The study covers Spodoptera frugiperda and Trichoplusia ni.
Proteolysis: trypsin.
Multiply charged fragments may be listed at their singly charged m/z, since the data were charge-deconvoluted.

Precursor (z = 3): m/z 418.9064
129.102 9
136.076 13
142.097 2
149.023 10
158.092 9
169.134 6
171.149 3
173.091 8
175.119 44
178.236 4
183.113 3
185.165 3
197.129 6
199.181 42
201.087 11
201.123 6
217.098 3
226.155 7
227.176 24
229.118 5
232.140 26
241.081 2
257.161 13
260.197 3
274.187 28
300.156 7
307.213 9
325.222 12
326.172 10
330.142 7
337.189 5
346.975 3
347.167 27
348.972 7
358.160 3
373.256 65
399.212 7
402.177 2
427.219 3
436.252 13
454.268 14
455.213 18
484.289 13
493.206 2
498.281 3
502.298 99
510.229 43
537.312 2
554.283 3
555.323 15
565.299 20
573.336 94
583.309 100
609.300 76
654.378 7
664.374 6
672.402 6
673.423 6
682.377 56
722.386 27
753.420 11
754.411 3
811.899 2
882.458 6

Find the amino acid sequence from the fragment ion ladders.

Precursor m/z 418.9064 at 3+ works out to 1253.697 Da neutral mass.

y ladder as read from the C-terminus, with water plus a proton (19.018) as the base:
y1 175.119: +156.101 = R
y2 274.187: +99.068 = V
y3 373.256: +99.069 = V
y4 502.298: +129.042 = E
y5 573.336: +71.038 = A
y6 672.402: +99.066 = V
Going from the last y ion to the whole peptide (MH+): 582.30 = an unread stretch

b series read N-terminus first; origin at a proton (1.007):
b2 226.155: +225.148 = a gap that fits K + P (order open)
b3 325.222: +99.067 = V
b4 454.268: +129.046 = E
b5 583.309: +129.041 = E
b6 682.377: +99.068 = V
b7 753.420: +71.043 = A
b8 882.458: +129.038 = E
Taking water and the last b ion from MH+ leaves 354.24 = an unread stretch

What the steps support is [225.148]VEEVAEVVR; they leave the rest open.

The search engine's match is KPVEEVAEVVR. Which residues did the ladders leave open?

KP weighs 225.148, for the gap of 225.148.
Peptide mass: 1253.698 Da (calculated).

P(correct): 99%
Peak labels: 583.309 -> b5 | 502.298 -> y4 | 573.336 -> y5 | 373.256 -> y3 | 682.377 -> b6 | 175.119 -> y1 | 274.187 -> y2 | 565.299 -> b5-H2O | 455.213 -> internal PVEE | 555.323 -> y5-H2O | 454.268 -> b4 | 484.289 -> y4-H2O | 257.161 -> y2-NH3 | 436.252 -> b4-H2O | 325.222 -> b3 | 201.087 -> internal AE | 753.420 -> b7 | 326.172 -> internal PVE | 158.092 -> y1-NH3 | 307.213 -> b3-H2O | 173.091 -> internal AE-CO | 654.378 -> a6 | 300.156 -> internal EVA | 226.155 -> b2 | 197.129 -> internal PV | 201.123 -> internal VE-CO | 672.402 -> y6 | 169.134 -> internal PV-CO | 882.458 -> b8 | 229.118 -> internal VE | 554.283 -> internal PVEEV | 358.160 -> internal VEE